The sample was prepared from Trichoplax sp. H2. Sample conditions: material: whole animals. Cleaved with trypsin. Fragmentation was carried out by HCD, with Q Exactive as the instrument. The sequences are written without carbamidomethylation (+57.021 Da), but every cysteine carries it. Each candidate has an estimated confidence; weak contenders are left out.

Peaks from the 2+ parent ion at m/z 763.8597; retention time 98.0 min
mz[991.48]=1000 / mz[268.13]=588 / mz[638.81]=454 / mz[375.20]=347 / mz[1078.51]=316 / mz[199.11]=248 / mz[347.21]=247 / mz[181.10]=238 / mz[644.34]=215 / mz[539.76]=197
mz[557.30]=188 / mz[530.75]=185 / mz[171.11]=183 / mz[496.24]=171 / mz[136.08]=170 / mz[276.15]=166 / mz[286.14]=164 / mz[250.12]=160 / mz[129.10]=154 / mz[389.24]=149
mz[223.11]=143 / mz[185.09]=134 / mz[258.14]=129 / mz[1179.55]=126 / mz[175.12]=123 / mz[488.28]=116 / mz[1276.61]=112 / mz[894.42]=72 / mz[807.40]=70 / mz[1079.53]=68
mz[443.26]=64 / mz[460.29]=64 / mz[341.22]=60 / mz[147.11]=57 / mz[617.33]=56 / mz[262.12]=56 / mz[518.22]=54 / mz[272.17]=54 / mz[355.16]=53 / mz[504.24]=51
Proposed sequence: YSPTSPSYSPTSPR (confidence 0.99)
Mods: none
Chemical formula: C67H99N17O24
Calculated monoisotopic mass: 1525.7049 Da
Precursor mass error: -0.0 ppm
Share of listed intensity explained: 72%
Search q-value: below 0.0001
Protein: DNA-directed RNA polymerase subunit (TRIADDRAFT_49721, B3RM26)
Measured neutral mass: 1525.705 Da
Order not shown by the fragments: Y1-S2, P10-S12
Peak annotations:
ion	m/z
Imm-Y	136.08
internal PT-28	171.11
y(1)	175.12
internal PT-18	181.10
internal SP	185.09
internal PT	199.11
a(2)	223.11
internal SPT-18	268.13
y(2)	272.17
internal SPT	286.14
y(9)^2	496.24
b(5)-18	518.22
y(10)-18^2	530.75
y(10)^2	539.76
y(5)	557.30
y(12)^2	638.81
y(6)	644.34
y(7)	807.40
y(8)	894.42
y(9)	991.48
y(10)	1078.51
y(11)	1179.55
y(12)	1276.61